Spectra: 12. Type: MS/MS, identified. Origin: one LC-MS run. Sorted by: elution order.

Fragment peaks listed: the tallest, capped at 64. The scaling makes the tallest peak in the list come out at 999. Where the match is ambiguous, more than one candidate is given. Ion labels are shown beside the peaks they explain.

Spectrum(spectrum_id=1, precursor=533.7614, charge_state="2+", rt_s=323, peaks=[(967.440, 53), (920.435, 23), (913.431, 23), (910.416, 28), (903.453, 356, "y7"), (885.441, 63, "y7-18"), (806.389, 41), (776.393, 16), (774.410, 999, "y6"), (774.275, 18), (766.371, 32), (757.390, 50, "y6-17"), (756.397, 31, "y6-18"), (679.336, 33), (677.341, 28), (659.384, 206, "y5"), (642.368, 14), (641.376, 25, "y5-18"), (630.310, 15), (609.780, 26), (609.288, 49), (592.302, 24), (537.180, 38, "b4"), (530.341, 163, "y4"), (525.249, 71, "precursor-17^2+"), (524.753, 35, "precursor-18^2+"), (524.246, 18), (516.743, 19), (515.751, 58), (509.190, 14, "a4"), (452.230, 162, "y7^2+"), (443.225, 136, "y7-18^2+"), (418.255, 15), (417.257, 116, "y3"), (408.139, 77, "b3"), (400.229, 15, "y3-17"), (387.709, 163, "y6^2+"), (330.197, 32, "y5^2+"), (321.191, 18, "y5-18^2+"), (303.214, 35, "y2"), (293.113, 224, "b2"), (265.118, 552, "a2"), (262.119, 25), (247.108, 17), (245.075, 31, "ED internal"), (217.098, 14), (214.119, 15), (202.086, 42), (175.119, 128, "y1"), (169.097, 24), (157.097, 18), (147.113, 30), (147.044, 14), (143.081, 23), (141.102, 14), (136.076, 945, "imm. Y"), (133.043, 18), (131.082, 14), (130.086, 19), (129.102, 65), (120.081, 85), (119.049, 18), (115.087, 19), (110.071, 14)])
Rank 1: YEDEINKR, 90%
Explained intensity: 82%

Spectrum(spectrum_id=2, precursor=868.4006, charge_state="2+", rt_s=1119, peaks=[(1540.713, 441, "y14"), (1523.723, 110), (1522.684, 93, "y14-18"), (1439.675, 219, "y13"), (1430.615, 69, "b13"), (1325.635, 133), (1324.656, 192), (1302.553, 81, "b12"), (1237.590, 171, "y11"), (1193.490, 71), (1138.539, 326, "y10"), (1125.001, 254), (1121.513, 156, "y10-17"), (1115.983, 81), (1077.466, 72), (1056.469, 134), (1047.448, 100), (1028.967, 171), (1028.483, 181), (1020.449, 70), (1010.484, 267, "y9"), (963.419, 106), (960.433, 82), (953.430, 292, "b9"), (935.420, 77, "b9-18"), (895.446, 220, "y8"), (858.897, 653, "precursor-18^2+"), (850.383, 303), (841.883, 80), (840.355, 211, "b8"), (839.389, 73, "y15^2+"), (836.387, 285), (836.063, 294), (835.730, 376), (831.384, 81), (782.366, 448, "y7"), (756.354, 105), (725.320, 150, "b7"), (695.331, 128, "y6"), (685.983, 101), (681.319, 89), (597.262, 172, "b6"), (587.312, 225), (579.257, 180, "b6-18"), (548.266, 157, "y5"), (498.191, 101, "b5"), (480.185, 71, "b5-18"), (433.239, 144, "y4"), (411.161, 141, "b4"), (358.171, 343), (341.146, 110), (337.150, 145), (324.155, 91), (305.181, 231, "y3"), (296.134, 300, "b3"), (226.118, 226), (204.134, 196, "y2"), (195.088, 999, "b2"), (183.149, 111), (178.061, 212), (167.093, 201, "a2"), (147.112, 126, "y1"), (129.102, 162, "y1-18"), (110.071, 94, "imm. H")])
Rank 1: GHTDSVQDISFDQTGK via the M+1 peak, 99%
Explained intensity: 60%

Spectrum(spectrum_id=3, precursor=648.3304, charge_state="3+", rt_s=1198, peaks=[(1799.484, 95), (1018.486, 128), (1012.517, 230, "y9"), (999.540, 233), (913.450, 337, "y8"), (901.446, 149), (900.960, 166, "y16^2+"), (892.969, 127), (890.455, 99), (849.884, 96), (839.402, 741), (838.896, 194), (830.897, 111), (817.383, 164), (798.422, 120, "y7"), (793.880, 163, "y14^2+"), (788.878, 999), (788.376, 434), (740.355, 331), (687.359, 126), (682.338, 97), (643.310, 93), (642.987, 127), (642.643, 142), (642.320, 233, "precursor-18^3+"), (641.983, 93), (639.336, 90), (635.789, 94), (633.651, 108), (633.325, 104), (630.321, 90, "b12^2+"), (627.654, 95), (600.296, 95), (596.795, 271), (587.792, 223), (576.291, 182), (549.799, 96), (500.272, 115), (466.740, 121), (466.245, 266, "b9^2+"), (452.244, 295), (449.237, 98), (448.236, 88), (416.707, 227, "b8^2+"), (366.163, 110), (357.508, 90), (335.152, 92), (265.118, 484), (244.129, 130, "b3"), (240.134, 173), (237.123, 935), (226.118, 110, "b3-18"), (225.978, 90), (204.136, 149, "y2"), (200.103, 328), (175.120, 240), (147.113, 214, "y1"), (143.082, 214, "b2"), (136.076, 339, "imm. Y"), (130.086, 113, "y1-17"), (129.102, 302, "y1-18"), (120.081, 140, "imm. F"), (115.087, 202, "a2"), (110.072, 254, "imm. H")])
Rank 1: AATLSHHNVVN[Deamidated]NAYFVGK, 95%
Explained intensity: 30%

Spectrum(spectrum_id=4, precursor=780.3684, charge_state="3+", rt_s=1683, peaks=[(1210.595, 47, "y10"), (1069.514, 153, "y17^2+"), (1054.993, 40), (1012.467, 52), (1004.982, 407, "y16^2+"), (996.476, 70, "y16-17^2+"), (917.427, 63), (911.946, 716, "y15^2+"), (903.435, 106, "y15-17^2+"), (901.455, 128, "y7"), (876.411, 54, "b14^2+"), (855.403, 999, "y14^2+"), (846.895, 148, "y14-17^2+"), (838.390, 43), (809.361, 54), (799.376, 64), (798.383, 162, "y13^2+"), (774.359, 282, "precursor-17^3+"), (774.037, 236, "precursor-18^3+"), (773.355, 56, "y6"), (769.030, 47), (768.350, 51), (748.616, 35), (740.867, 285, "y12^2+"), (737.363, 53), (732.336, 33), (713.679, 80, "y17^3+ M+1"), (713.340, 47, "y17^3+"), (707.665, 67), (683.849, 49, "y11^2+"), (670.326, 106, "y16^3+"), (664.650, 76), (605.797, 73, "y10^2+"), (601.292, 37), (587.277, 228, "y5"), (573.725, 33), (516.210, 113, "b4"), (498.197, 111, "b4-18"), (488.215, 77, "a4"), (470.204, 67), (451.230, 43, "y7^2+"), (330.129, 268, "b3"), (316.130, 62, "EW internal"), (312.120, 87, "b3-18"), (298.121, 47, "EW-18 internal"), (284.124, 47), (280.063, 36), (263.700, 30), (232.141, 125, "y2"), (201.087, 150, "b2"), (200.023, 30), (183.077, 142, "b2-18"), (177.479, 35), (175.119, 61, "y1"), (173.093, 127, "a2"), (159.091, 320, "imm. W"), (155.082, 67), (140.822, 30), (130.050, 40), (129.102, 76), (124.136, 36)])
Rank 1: EAEWINDNRPPDKWPEEGR via the M+1 peak, 99%
Explained intensity: 83%

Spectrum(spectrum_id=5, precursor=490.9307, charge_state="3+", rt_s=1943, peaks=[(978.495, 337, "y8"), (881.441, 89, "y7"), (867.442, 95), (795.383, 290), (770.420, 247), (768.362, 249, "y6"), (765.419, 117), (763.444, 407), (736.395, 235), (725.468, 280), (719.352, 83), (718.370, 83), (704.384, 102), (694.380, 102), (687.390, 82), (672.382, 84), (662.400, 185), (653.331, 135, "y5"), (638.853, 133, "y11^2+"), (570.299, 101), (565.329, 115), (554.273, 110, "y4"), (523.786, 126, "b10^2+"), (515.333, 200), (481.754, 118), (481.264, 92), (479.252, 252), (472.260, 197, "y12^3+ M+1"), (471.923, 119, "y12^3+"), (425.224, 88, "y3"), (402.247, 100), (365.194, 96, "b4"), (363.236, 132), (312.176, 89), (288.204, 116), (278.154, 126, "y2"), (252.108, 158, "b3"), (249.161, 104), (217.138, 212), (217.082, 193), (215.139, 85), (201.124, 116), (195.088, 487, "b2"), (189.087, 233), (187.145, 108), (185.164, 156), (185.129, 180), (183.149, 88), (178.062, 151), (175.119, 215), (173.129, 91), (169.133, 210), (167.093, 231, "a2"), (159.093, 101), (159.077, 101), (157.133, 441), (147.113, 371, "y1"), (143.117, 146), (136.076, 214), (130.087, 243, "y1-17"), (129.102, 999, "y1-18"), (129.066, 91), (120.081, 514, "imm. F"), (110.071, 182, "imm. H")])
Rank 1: GHGLKPLDVEFMK, 99%
Explained intensity: 42%; Termini: one end was not made by the enzyme

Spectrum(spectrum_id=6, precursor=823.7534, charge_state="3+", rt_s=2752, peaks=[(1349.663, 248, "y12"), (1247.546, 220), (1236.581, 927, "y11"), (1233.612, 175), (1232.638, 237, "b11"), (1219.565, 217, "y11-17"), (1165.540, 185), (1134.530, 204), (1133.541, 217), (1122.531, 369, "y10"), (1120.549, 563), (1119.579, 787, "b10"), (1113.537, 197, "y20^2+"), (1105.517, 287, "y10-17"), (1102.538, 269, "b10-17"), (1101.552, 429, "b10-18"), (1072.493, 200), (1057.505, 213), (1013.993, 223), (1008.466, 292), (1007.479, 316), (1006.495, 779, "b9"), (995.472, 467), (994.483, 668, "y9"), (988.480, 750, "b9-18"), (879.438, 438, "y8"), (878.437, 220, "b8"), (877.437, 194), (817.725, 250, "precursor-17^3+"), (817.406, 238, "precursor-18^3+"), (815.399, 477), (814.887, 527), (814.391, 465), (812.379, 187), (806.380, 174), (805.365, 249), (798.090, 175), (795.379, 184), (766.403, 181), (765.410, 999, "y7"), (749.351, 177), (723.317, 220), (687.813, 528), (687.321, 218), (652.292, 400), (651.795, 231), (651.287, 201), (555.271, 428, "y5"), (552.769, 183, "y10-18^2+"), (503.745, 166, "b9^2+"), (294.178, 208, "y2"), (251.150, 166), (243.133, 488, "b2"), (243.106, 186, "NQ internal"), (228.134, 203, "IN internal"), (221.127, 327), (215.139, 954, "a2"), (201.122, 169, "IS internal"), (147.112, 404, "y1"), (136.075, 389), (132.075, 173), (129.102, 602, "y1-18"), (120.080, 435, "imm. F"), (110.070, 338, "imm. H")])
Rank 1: EIISPHNSQIINQDNPLSSSFK via the M+1 peak, 99%
Explained intensity: 59%

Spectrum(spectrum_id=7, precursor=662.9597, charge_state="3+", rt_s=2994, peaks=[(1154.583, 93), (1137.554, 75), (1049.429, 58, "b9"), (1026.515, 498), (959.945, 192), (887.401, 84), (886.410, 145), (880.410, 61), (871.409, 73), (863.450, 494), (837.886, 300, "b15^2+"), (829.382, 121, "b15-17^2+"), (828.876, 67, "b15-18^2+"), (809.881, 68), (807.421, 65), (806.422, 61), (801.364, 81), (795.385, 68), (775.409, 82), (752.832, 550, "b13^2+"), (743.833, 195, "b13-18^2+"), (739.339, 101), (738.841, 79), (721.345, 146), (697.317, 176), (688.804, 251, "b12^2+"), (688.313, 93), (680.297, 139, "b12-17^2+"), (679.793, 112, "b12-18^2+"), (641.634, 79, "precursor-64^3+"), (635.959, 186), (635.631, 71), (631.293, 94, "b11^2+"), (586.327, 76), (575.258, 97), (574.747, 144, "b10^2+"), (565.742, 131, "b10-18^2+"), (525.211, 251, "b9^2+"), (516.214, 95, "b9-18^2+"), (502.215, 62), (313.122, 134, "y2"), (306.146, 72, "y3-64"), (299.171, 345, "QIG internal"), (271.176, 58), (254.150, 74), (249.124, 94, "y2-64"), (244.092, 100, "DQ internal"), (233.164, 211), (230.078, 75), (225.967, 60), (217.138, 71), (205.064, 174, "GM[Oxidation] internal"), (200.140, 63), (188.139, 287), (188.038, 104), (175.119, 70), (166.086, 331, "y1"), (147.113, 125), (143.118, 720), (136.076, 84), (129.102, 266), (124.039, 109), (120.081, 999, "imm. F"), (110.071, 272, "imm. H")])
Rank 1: EGSSHNWNHVIDQIGM[Oxidation]F, 90%
Explained intensity: 48%; Termini: one end was not made by the enzyme

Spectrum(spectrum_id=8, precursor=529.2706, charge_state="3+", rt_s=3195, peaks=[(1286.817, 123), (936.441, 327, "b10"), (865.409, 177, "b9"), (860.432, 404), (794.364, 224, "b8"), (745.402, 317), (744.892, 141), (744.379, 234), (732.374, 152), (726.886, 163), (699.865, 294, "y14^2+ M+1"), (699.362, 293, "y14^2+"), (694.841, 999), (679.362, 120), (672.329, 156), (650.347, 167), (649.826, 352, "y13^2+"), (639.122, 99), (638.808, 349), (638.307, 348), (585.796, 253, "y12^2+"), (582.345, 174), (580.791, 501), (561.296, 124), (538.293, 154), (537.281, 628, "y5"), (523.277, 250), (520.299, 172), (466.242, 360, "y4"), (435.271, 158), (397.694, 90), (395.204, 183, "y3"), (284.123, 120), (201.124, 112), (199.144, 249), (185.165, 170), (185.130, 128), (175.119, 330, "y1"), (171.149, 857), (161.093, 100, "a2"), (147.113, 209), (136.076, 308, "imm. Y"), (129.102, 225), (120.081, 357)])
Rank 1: TSVQGAVEAAIAAGYR + a sodium ion in place of a proton (+21.982 Da) (site open), 90%

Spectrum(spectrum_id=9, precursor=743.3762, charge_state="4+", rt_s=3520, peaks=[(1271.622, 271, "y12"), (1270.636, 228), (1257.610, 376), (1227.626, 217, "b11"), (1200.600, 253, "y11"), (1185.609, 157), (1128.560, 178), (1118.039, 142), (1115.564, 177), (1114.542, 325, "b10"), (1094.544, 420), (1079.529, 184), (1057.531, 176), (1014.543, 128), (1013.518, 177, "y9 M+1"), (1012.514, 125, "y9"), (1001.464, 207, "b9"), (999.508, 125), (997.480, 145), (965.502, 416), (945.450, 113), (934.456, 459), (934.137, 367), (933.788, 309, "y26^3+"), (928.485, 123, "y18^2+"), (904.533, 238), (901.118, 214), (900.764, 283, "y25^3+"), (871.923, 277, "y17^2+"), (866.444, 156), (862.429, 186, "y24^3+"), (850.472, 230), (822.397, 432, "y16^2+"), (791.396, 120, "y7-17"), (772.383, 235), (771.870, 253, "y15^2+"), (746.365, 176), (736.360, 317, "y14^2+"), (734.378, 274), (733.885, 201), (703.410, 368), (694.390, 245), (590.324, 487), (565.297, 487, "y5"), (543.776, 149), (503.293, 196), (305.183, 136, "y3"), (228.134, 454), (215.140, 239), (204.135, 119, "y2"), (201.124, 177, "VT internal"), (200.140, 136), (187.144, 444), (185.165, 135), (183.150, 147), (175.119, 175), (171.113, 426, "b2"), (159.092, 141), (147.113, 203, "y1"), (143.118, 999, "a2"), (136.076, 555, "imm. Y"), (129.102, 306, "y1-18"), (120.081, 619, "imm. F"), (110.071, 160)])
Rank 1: GIVDTEDRDILVTAEAASTGFKDPYTGK via the M+1 peak, 99%
Explained intensity: 47%

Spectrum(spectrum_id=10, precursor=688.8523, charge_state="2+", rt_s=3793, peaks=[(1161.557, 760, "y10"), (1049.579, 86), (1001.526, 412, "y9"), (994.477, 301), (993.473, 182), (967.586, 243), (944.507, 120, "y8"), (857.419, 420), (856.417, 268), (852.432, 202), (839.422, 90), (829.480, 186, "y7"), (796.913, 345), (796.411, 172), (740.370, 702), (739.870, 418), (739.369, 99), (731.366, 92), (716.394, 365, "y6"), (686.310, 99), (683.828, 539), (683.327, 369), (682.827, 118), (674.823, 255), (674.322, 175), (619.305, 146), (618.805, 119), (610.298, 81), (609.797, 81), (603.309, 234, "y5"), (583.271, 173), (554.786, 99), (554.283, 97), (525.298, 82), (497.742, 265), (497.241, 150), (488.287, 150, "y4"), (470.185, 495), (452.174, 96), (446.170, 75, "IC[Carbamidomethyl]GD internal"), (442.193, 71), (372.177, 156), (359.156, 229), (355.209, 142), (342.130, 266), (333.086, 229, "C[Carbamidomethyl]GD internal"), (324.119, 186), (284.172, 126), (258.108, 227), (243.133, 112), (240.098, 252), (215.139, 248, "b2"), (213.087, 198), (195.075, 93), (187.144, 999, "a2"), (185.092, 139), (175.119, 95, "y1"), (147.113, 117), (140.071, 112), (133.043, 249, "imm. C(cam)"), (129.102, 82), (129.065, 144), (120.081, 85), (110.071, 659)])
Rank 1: TIC[Carbamidomethyl]GDILDALER via the M+1 peak, 99%
Explained intensity: 28%

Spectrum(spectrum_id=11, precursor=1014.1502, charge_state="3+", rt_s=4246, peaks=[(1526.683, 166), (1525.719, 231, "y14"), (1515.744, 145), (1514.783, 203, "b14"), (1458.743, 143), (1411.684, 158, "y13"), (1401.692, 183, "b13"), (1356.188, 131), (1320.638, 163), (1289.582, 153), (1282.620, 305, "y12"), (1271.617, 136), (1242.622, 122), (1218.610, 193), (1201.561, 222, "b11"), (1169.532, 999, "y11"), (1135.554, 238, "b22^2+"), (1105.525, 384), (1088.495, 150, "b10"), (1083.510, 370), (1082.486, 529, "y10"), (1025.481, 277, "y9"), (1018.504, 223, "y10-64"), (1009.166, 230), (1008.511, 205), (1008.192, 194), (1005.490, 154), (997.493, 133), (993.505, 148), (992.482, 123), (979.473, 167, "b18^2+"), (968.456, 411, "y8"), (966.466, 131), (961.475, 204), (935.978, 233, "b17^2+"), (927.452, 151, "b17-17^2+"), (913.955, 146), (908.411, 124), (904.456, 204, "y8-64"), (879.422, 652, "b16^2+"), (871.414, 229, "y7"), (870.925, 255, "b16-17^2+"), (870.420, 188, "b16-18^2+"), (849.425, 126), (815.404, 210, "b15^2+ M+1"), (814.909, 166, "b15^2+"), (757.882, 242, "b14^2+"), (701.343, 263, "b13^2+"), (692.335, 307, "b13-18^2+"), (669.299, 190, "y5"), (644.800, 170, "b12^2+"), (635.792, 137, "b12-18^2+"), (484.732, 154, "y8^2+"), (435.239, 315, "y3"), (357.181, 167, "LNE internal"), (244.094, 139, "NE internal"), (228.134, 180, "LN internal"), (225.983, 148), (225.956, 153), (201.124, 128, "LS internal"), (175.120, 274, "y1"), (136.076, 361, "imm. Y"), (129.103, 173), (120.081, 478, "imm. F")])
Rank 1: GKEHTADDSFLSLLNEISGGPTTSM[Oxidation]PYR via the M+1 peak, 98%
Explained intensity: 69%

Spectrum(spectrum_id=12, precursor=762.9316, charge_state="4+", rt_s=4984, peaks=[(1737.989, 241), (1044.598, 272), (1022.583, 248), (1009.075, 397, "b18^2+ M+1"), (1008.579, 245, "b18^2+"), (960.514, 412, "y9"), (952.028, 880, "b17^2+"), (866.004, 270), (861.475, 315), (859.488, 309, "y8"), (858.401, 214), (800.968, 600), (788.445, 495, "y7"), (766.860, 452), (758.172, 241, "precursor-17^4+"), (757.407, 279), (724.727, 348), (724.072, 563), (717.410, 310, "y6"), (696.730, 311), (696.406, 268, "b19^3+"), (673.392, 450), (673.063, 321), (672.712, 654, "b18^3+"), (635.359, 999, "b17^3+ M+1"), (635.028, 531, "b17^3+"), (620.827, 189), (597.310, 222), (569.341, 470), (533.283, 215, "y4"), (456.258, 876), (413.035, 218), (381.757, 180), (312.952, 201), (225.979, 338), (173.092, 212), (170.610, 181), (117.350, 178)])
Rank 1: LRPDILVIHGDRFDALALATAAALMNIR via the M+2 peak, 90%
Explained intensity: 42%

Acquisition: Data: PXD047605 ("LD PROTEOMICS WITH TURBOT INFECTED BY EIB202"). Sampled organism(s): Scophthalmus maximus. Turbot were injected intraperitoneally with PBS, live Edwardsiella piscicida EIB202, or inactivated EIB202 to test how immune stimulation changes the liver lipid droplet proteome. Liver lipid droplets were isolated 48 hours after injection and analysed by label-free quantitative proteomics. Experimental condition: material: liver lipid droplets; time: 48 hours post-injection; treatment: PBS injection (control). The protein sample was treated with trypsin for digestion. Mass spectrometer: Q Exactive HF. Fragmentation method: HCD.